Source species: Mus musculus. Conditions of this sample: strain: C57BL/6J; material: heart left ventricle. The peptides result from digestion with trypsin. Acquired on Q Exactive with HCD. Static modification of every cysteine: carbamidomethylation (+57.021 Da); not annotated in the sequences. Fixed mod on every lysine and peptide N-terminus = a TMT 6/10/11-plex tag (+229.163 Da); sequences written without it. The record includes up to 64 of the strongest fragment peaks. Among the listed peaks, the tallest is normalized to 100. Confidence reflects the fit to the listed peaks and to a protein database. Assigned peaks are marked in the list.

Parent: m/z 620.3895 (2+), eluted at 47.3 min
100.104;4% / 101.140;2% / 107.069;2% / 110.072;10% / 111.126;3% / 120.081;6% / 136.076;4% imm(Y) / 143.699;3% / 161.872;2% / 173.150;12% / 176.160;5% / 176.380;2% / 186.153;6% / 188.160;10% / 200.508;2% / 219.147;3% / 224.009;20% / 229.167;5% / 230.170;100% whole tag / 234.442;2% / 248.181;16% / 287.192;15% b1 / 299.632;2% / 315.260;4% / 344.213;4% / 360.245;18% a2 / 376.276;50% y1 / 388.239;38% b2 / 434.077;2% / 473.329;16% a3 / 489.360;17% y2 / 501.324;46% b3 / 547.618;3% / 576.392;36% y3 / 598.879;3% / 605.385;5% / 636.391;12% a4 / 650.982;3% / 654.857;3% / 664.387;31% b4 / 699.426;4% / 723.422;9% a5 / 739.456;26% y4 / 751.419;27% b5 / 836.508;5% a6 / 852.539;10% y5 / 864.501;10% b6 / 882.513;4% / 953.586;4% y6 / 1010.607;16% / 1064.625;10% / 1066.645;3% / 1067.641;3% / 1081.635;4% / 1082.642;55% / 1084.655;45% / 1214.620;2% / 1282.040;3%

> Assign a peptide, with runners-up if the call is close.
* GTLYSLK [high]